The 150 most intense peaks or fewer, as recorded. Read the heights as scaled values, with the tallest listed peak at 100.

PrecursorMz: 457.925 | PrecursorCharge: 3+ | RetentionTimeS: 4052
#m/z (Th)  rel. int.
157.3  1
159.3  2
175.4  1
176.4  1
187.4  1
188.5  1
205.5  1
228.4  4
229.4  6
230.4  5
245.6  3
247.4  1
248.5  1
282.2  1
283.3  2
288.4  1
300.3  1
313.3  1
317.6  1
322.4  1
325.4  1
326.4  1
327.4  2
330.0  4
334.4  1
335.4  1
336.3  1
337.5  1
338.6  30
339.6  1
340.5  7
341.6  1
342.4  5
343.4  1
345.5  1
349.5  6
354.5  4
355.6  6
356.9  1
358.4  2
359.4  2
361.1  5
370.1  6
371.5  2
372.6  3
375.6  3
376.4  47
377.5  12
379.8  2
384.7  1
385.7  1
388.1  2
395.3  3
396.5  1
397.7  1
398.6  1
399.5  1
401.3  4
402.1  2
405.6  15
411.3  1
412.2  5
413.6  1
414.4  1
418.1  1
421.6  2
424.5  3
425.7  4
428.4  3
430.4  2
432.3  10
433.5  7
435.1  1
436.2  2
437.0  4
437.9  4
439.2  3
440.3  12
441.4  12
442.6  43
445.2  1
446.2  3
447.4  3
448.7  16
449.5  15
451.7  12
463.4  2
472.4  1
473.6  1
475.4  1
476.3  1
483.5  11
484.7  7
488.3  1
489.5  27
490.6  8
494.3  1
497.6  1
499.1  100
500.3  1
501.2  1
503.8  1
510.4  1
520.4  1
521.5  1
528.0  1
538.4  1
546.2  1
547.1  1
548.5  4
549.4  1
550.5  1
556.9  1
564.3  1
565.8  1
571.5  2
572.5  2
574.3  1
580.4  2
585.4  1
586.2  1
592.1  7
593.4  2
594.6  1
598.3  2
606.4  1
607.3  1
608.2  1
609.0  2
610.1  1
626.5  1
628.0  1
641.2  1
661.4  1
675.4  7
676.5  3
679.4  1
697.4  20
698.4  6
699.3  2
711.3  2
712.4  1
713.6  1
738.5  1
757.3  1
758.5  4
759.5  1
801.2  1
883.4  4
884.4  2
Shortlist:
  HQSSGTVWLK[+229.1629] - fairly confident
Calculated monoisotopic mass: 1370.7509 Da | Matched intensity: 50% | Backbone bonds with an ion: 5 of 9 | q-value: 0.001 | Protein: Integrin alpha-7 (Itga7, Q61738) | Taxon: Mus musculus | Neutral mass: 1370.753 Da
What each peak is: {"499.1": "b9^2", "376.4": "y1", "442.6": "b8^2", "338.6": "y3^2", "489.5": "y2", "697.4": "b7", "440.3": "b4", "377.5": "y1 iso1", "490.6": "y2 iso1", "675.4": "y3", "698.4": "b7 iso1", "349.5": "b7^2", "883.4": "b8", "676.5": "y3 iso1", "159.3": "immonium W", "598.3": "b6", "884.4": "b8 iso1"}

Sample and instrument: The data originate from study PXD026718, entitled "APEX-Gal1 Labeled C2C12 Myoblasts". The sample analysed here came from Mus musculus. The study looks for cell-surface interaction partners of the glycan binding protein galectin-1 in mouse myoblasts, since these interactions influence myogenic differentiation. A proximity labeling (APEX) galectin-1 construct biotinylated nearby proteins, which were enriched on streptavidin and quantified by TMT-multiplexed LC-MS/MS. Sample details: strain: C2C12; material: myoblast cells; treatment: APEX-galectin-1 proximity labeling; extract: streptavidin enrichment of biotinylated proteins. The protease used was trypsin. Instrument and fragmentation method: Orbitrap Fusion, CID. Fragment tolerance: 0.5 m/z.